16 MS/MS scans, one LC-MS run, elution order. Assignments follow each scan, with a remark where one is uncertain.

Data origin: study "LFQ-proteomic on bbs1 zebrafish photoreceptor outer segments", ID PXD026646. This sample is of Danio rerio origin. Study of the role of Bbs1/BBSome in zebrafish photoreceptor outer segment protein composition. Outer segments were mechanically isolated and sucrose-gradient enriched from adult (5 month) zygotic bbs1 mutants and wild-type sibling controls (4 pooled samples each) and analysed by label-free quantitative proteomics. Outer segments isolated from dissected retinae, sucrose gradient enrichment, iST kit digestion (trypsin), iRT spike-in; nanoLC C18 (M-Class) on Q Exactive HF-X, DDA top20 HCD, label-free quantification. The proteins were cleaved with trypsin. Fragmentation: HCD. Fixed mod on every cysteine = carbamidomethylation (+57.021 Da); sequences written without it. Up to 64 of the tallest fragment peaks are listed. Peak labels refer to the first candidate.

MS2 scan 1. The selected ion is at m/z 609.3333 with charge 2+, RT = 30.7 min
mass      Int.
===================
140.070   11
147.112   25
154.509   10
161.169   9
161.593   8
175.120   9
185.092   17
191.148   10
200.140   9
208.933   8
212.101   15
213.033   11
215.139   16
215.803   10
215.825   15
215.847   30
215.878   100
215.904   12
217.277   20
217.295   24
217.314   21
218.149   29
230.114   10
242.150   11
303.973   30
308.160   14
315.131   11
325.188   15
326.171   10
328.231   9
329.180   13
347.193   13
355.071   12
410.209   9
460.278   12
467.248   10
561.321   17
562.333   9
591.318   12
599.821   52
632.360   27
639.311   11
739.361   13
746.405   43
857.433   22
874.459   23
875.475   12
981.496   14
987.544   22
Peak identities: y_1 = 147.11 | y_2-H2O = 200.14 | b_2-H2O = 212.10 | internal TL = 215.14 | y_2 = 218.15 | b_2 = 230.11 | internal LQ = 242.15 | b_3-H2O = 325.19 | b_3-NH3 = 326.17 | y_3-H2O = 329.18 | y_3 = 347.19 | y_4 = 460.28 | y_5 = 561.32 | prec-H2O 2+ = 599.82 | y_6 = 632.36 | b_6-NH3 = 639.31 | b_7-H2O = 739.36 | y_7 = 746.41 | y_8-NH3 = 857.43 | y_8 = 874.46 | b_9-H2O = 981.50 | y_9 = 987.54
Candidate peptides:
1. QTLQNATIEAK at M+1 (prob. 0.99)
Bonds covered: 9 of 10
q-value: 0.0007
Protein match: Serine/threonine-protein phosphatase (ppp3cca, A0A286YA34)
Order not fixed by the main ion series: Q1-T2

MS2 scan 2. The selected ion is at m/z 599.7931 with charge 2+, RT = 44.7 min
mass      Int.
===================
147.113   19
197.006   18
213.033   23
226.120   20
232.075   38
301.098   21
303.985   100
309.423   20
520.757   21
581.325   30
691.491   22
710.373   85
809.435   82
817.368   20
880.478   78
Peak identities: y_1 = 147.11 | internal CA = 232.08 | b_3-H2O = 301.10 | y_9 2+ = 520.76 | y_5 = 581.33 | y_6 = 710.37 | y_7 = 809.44 | y_8 = 880.48
Candidate peptides:
1. ASCAVESFTVK (prob. 0.99)
Mass error: +1.4 ppm
Bonds covered: 6 of 10
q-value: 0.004
Protein match: Purpurin (rbp4l, Q6PC07)
Peptide ends: one end was not made by the enzyme
Order not fixed by the main ion series: A1-S2, S7-V10

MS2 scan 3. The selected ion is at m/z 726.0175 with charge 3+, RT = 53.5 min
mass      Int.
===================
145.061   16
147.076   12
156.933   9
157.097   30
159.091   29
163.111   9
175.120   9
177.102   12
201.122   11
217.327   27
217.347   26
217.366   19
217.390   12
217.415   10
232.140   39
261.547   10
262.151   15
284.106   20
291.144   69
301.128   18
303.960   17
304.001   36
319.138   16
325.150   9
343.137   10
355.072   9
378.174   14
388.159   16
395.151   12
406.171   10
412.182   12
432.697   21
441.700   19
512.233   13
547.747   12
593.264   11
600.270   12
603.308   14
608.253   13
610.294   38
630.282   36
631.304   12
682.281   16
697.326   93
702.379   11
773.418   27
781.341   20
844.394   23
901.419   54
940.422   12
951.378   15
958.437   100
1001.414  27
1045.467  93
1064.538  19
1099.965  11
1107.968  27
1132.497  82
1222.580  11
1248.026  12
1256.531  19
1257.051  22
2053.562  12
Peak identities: b_8-H2O 2+ = 432.70 | b_8 2+ = 441.70 | b_11-NH3 2+ = 547.75 | y_5 = 603.31 | b_6 = 682.28 | y_6 = 702.38 | y_7 = 773.42 | b_7 = 781.34 | y_9 = 1064.54 | b_12-H2O = 1256.53
Candidate peptides:
1. HATQDEVTASAYQAVNLDNK at M+1 (prob. 0.90)
Bonds covered: 7 of 19
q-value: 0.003
Protein match: Villin-like protein isoform X1 (vill, A0A8M9P642)
Order not fixed by the main ion series: H1-E6, A9-A11, Y12-Q13, N16-K20

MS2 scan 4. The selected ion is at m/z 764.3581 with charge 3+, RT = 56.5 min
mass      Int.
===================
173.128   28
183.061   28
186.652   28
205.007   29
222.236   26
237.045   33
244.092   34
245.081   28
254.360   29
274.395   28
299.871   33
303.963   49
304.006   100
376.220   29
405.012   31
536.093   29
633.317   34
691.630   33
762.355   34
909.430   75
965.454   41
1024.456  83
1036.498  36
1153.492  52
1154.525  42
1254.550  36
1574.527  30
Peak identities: a_2 = 173.13 | y_4 = 376.22 | y_6 = 633.32 | y_7 = 762.36 | y_8 = 909.43 | b_8 = 965.45 | y_9 = 1024.46 | b_9 = 1036.50 | y_10 = 1153.49 | y_11 = 1254.55
Candidate peptides:
1. LSEQHLEQATEDFEQEGTAK at M+1 (prob. 0.90)
Bonds covered: 8 of 19
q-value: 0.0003
Protein match: DmX-like protein 2 (dmxl2, U5U756)
Order not fixed by the main ion series: L1-Q8, Q15-E16, G17-K20

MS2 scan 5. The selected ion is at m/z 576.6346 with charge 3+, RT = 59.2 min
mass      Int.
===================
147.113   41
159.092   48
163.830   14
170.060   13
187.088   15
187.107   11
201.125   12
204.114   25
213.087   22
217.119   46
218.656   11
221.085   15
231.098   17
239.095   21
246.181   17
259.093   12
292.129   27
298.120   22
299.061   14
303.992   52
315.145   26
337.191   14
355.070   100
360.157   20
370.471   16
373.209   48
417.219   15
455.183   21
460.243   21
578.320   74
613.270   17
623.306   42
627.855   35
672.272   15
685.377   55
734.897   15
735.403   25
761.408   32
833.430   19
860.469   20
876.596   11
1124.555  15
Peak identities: y_1 = 147.11 | a_2 = 231.10 | y_2 = 246.18 | b_2 = 259.09 | b_4-H2O = 455.18 | y_10 2+ = 578.32 | y_11 2+ = 627.86 | y_12 2+ = 685.38 | y_13 2+ = 734.90 | y_13 2+ iso1 = 735.40
Candidate peptides:
1. EEVDVPRAELVDEVK at M+1 (prob. 0.90)
Bonds covered: 6 of 14
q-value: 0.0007
Protein match: Histidine--tRNA ligase (hars, E9QI36)
Order not fixed by the main ion series: P6-E13

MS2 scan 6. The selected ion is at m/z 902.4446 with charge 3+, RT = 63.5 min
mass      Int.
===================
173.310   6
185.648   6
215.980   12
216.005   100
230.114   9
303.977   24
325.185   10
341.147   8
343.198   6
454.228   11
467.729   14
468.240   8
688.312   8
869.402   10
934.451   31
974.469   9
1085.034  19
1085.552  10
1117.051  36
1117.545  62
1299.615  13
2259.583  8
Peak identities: b_3 = 230.11 | b_4-H2O = 325.19 | b_4 = 343.20 | b_5-H2O = 454.23 | y_8 2+ = 467.73 | y_17 2+ = 869.40 | y_8 = 934.45 | y_19 2+ = 974.47
Candidate peptides:
1. GATLEPSTPISGMSSTGPVPPPSPM[Oxidation]HR at M+1 (prob. 0.60)
2. something unlisted (prob. 0.40)

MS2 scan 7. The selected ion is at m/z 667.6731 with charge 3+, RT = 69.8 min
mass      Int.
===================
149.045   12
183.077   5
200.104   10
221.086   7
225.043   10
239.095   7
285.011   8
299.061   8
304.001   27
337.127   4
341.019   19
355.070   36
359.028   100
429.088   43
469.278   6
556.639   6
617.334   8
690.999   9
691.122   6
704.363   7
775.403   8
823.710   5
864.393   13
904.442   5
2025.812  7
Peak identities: b_2-NH3 = 183.08 | b_2 = 200.10 | b_5 = 469.28 | y_5 = 617.33 | y_6 = 704.36 | y_7 = 775.40 | y_8 = 904.44
Candidate peptides:
1. AQIGVIEGAQEEASPELMK at M+1 (prob. 0.90)
Bonds covered: 6 of 18
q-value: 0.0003
Protein match: Villin-like protein isoform X1 (vill, A0A8M9P642)
Order not fixed by the main ion series: A1-Q2, I3-V5, I6-E11, P15-K19

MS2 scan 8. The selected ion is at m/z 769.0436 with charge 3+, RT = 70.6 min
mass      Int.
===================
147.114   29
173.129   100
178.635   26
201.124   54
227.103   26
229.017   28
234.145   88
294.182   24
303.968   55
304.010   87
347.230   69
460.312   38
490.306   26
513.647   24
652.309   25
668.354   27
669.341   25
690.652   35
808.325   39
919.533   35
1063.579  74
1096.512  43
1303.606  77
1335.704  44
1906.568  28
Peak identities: y_1 = 147.11 | a_2 = 173.13 | b_2 = 201.12 | y_2 = 294.18 | y_4 = 490.31 | y_11 2+ = 652.31 | y_11 = 1303.61
Candidate peptides:
1. ISDESLDKIPEEEEEAPVFK at M+1 (prob. 0.90)
Bonds covered: 5 of 19
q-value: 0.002
Protein match: Sodium-dependent phosphate transporter 2 isoform X1 (slc20a2, A0AC58G7F3)
Order not fixed by the main ion series: I1-S2, D3-I9, P10-A16, P17-V18

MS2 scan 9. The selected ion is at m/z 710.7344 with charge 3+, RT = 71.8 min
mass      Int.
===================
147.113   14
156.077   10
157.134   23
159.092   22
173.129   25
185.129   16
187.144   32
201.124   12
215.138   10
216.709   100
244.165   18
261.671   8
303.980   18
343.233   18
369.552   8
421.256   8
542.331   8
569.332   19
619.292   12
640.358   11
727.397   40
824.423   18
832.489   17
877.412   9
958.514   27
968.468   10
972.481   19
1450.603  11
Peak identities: y_1 = 147.11 | y_3 = 343.23 | y_5 = 569.33 | y_6 = 640.36 | y_7 = 727.40 | b_8 = 832.49
Candidate peptides:
1. KPVPAPEIVQETISAPEPVK at M+1 (prob. 0.90)
Bonds covered: 6 of 19
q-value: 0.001
Protein match: FILIA-N KH-like domain-containing protein (si:ch73-366l1.5, A0A286YA42)
Order not fixed by the main ion series: K1-I8, V9-I13, P16-E17, P18-V19

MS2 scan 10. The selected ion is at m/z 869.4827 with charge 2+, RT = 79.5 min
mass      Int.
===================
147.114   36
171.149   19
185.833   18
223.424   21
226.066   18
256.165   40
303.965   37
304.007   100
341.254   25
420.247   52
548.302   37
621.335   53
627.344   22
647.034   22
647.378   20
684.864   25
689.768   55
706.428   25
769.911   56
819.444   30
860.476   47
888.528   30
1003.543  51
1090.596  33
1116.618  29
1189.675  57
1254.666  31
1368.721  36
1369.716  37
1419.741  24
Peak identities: y_1 = 147.11 | a_2 = 171.15 | b_3 = 256.17 | y_4 = 420.25 | y_5 = 548.30 | b_6 = 621.34 | y_11 2+ = 627.34 | y_6 = 647.38 | y_12 2+ = 684.86 | y_14 2+ = 769.91 | y_15 2+ = 819.44 | prec-NH3 2+ = 860.48 | y_8 = 888.53 | y_9 = 1003.54 | b_10 = 1090.60 | y_10 = 1116.62 | b_11 = 1189.68 | y_12 = 1368.72 | y_12 iso1 = 1369.72
Candidate peptides:
1. VVGIDHIDQLVQSSVK at M+1 (prob. 0.99)
Bonds covered: 12 of 15
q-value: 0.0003
Protein match: L-isoaspartyl protein carboxyl methyltransferase, like isoform X1 (pcmtl, A0AC58HMF8)
Order not fixed by the main ion series: Q9-L10, S13-V15

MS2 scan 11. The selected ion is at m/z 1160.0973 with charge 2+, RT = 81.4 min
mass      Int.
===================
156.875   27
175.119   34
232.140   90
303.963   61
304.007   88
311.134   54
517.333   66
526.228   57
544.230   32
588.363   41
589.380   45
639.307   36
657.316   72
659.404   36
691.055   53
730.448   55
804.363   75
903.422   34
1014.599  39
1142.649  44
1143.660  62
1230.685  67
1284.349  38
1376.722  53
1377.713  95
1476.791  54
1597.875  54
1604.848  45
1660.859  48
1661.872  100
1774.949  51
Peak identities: b_3-H2O = 311.13 | y_5 = 517.33 | b_5-H2O = 526.23 | b_5 = 544.23 | y_6 = 588.36 | b_6-H2O = 639.31 | b_6 = 657.32 | y_7 = 659.40 | y_8 = 730.45 | y_11 = 1014.60 | y_13 = 1142.65 | y_13 iso1 = 1143.66 | y_15 = 1376.72 | y_15 iso1 = 1377.71 | y_19 = 1660.86 | y_19 iso1 = 1661.87
Candidate peptides:
1. EQASQLGGAVM[Oxidation]SGAGNIAAATGLVK at M+2 (prob. 0.90)
Bonds covered: 9 of 24
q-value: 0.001
Protein match: Beta-synuclein (sncb, Q7SX92)
Order not fixed by the main ion series: E1-Q5, G7-V10, M11-S12, G13-A14, G15-I17, T21-K25

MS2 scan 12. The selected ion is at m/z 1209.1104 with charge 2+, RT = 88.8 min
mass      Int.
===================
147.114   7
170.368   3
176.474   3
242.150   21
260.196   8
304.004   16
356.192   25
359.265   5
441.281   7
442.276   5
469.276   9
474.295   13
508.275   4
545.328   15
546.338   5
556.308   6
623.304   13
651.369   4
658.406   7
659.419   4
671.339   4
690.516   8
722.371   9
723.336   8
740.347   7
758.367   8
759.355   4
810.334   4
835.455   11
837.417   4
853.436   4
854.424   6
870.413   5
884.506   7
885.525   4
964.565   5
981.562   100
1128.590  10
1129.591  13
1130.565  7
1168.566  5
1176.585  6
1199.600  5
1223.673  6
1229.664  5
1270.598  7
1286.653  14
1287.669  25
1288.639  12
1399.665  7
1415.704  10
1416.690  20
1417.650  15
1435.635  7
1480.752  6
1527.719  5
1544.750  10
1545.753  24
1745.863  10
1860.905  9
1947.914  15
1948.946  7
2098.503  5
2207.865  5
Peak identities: y_1 = 147.11 | b_2 = 242.15 | y_2 = 260.20 | b_3 = 356.19 | y_3 = 359.27 | a_4 = 441.28 | b_4 = 469.28 | y_4 = 474.30 | internal PPELA = 508.28 | y_5 = 545.33 | b_5 = 556.31 | internal PPELAD = 623.30 | y_6 = 658.41 | b_6 = 671.34 | b_7 = 758.37 | b_8-H2O = 853.44 | b_8-NH3 = 854.42 | y_8 = 884.51 | y_9 = 981.56 | y_10 = 1128.59 | y_10 iso1 = 1129.59 | y_12 = 1286.65 | y_13 = 1415.70 | y_14-CH4SO = 1480.75 | y_14-NH3 = 1527.72 | y_14 = 1544.75 | y_14 iso1 = 1545.75
Candidate peptides:
1. LQNLSDSIEEGTM[Oxidation]PPELADVIK at M+2 (prob. 0.99)
Bonds covered: 18 of 21
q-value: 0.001
Protein match: Guanine nucleotide-binding protein G(T) subunit alpha-2 isoform X1 (gnat2, A0AC58G638)
Order not fixed by the main ion series: L1-Q2, G11-T12, P15-E16

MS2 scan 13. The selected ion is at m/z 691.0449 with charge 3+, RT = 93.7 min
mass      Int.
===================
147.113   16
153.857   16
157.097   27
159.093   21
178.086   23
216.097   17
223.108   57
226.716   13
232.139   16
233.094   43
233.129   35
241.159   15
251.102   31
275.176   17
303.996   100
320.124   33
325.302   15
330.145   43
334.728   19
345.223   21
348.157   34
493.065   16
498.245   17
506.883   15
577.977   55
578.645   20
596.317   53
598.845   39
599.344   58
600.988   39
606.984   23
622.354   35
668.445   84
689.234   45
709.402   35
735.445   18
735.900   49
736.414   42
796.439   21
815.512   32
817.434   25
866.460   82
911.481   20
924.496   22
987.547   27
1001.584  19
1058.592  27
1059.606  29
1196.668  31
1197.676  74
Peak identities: y_2 = 232.14 | b_4-NH3 2+ = 233.13 | y_6 2+ = 334.73 | y_3 = 345.22 | b_5 = 596.32 | y_6 = 668.45 | b_6 = 709.40 | b_7 = 796.44 | y_7 = 815.51 | b_8 = 924.50 | y_9 = 1001.58 | y_10 = 1058.59
Candidate peptides:
1. RDPLNISQSGGEFPLILGR at M+2 (prob. 0.99)
Bonds covered: 10 of 18
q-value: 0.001
Protein match: NAD(P)H oxidoreductase RTN4IP1, mitochondrial (rtn4ip1, Q7T3C7)
Order not fixed by the main ion series: R1-N5, G11-E12, P14-I16, G18-R19

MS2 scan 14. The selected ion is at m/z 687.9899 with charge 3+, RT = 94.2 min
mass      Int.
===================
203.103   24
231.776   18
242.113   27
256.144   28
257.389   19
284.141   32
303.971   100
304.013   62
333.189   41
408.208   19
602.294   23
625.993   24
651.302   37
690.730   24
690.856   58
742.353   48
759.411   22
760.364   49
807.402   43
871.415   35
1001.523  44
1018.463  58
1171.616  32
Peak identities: y_3 = 333.19 | b_5 = 602.29 | y_10 2+ = 651.30 | b_7-H2O = 742.35 | b_7 = 760.36 | y_7-CH4SO = 807.40 | y_8 = 1018.46
Candidate peptides:
1. HTSYISAPWFDM[Oxidation]YLSAR at M+1 (prob. 0.90)
Bonds covered: 4 of 16
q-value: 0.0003
Protein match: Carnitine O-palmitoyltransferase 2, mitochondrial (cpt2, Q5U3U3)
Order not fixed by the main ion series: H1-I5, S6-A7, P8-W9, F10-L14, S15-R17

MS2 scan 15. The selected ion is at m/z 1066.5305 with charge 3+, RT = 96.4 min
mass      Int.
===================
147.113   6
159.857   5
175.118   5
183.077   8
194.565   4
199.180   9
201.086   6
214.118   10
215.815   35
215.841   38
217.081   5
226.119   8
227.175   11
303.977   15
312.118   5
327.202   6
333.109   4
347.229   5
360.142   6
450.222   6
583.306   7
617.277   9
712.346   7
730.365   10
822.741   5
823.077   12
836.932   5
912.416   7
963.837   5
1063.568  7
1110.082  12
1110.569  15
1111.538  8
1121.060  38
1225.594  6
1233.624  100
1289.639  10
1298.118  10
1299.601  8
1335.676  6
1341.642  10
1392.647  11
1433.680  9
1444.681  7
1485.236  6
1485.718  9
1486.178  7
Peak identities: y_1 = 175.12 | a_2 = 199.18 | internal DT = 217.08 | internal PQ = 226.12 | b_2 = 227.18 | internal EET = 360.14 | b_6-H2O = 583.31 | b_7-H2O = 712.35 | b_7 = 730.37 | y_21 2+ = 1121.06 | y_23 2+ = 1233.62 | y_24-NH3 2+ = 1289.64 | y_24 2+ = 1298.12 | y_25 2+ = 1341.64 | y_28 2+ = 1485.24
Candidate peptides:
1. ILADTSEPQPGEETLAALTAGDRVPWACAR at M+2 (prob. 0.60)
2. something unlisted (prob. 0.40)

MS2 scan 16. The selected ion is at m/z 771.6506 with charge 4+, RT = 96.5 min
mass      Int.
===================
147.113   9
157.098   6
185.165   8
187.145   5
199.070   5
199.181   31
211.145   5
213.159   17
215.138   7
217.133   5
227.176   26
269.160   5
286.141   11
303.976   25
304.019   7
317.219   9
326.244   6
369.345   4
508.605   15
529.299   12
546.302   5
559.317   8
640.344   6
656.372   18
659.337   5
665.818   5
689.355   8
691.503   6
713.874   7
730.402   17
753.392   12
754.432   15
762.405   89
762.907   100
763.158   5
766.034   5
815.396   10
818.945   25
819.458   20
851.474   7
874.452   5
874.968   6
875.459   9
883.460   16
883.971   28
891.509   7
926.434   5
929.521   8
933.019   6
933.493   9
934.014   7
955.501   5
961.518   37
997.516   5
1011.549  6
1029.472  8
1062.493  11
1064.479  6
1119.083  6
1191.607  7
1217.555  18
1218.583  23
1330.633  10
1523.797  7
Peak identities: y_1 = 147.11 | internal VG = 157.10 | internal IV-CO = 185.17 | a_2 = 199.18 | internal LP = 211.15 | internal IV = 213.16 | b_2 = 227.18 | internal EVG = 286.14 | y_3 = 317.22 | b_3 = 326.24 | y_13 3+ = 508.61 | y_5 = 529.30 | y_14 3+ = 546.30 | y_11 2+ = 640.34 | y_12 2+ = 713.87 | y_13-CH4SO 2+ = 730.40 | y_13-H2O 2+ = 753.39 | y_7 = 754.43 | y_13 2+ = 762.41 | y_13 2+ iso1 = 762.91 | y_14 2+ = 818.95 | y_15-CH4SO 2+ = 851.47 | y_15-H2O 2+ = 874.45 | y_15-NH3 2+ = 874.97 | y_15 2+ = 883.46 | y_8 = 891.51 | y_16 2+ = 933.02 | y_17 2+ = 961.52 | b_11 = 1062.49 | y_20 2+ = 1119.08 | b_13 = 1218.58 | y_13 = 1523.80
Candidate peptides:
1. LIVGGMMGSSEVGVELPFQLM[Oxidation]HPKPDAVK at M+1 (prob. 0.99)
Bonds covered: 16 of 28
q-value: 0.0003
Protein match: S-arrestin (saga, Q6NUV2)
Order not fixed by the main ion series: G4-S9, S10-E11, Q19-M21, P23-K24, P25-D26, A27-V28